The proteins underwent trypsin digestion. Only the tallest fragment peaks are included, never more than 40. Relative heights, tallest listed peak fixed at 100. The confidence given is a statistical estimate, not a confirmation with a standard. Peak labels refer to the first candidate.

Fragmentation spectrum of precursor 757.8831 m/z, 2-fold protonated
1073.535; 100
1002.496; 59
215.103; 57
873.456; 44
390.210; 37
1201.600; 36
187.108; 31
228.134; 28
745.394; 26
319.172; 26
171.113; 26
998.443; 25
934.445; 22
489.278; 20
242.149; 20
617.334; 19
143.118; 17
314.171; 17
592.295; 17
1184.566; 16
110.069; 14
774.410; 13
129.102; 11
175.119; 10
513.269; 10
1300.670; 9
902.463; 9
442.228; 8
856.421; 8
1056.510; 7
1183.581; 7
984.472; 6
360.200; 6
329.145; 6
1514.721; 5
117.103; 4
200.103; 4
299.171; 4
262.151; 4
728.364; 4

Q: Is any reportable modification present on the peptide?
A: No, none.

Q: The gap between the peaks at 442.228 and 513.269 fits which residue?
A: Gap 71.041: alanine (A), residue mass 71.037.

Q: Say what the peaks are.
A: 1073.54 -> y(10); 1002.50 -> y(9); 215.10 -> b(2); 873.46 -> y(8); 390.21 -> y(4); 1201.60 -> y(11); 187.11 -> a(2); 228.13 -> int(VQ); 745.39 -> y(7); 319.17 -> y(3); 171.11 -> int(VA); 489.28 -> y(5); 617.33 -> y(6); 143.12 -> int(VA-CO); 314.17 -> b(3); 592.30 -> y(11)-H2O^2; 1184.57 -> y(11)-NH3; 175.12 -> y(1); 513.27 -> b(5); 1300.67 -> y(12); 442.23 -> b(4); 856.42 -> y(8)-NH3; 1056.51 -> y(10)-NH3; 1183.58 -> y(11)-H2O; 329.15 -> int(QAE); 200.10 -> int(QA); 299.17 -> int(VQA); 262.15 -> y(2); 728.36 -> y(7)-NH3

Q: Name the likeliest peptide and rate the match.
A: DVVQAEQQQVAGSR
Confidence: 99%
Other candidates: none found

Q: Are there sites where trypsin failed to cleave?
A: No, none.

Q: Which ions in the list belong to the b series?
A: b2, b3, b4 and b5.

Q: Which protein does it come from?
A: Uncharacterized protein (SMACR_04373, A0A8S8ZHL8), residues 243 to 256.

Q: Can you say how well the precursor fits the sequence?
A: Calculated m/z: 757.8815; error: +2.1 ppm.